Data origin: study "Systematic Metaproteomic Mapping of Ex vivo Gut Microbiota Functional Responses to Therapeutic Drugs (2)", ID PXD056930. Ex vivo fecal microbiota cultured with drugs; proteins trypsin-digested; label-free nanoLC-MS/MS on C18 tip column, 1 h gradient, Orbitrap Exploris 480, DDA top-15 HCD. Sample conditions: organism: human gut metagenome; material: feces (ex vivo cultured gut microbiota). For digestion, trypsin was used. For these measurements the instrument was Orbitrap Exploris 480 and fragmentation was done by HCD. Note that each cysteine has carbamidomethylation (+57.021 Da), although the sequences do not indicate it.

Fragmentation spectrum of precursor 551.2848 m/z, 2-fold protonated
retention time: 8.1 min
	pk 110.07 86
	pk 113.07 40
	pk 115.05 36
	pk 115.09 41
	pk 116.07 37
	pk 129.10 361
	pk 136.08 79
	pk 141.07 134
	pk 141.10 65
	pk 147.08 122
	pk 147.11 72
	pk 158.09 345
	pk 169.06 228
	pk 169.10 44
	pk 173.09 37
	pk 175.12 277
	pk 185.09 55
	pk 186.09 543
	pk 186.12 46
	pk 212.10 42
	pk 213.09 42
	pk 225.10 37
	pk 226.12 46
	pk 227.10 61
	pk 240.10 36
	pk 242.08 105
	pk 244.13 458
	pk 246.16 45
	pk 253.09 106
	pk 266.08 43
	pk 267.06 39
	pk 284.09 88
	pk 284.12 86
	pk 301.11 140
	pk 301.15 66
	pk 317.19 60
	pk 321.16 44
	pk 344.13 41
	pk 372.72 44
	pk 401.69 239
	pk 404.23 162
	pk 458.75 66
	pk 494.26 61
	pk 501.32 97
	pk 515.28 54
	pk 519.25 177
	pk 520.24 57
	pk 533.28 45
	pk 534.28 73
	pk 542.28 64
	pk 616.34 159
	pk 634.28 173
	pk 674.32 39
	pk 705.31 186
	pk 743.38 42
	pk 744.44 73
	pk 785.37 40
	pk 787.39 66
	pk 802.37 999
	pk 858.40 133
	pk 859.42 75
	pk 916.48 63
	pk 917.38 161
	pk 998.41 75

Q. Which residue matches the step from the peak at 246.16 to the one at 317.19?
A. The separation is 71.03, consistent with alanine (A) at residue mass 71.04.

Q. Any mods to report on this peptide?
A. Negative.

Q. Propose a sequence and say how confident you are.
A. GGAGDKDAIAAR 99%

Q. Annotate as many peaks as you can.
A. 115.05: b2, 158.09: a3, 175.12: y1, 186.09: b3, 225.10: b4-H2O, 246.16: y2, 301.11: int(GAGD), 301.15: int(GDK), 317.19: y3, 372.72: y7++, 458.75: y9++, 494.26: y10++, 501.32: y5, 542.28: prec-H2O++, 616.34: y6, 744.44: y7, 785.37: b9, 916.48: y9